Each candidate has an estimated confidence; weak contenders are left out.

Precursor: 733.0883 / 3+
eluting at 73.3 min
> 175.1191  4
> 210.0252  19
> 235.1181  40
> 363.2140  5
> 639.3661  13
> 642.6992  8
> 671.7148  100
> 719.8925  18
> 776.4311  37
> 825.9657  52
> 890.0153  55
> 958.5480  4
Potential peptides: {"LAPHKVIPGNRPSNTLVVER": "65%", "LAPHKVIPGNRPSNTIVVER": "20%"}
These differ only by I and L, which have the same mass.
Identified fragments for the leading candidate: 175.1191: y1+, 235.1181: PH internal, 363.2140: PHK internal, 639.3661: y17+++, 671.7148: y18+++, 719.8925: y13++, 776.4311: y14++, 825.9657: y15++, 890.0153: y16++, 958.5480: y17++

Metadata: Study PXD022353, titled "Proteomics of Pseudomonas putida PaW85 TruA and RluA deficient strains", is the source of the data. Sample source (organism): Pseudomonas putida KT2440. Experimental condition: strain: PaW85 (KT2440 isogenic); material: whole cells; genotype: truA deletion; medium: M9 glucose + casamino acids; time: mid-log phase. Digested with trypsin. Run on LTQ Orbitrap XL.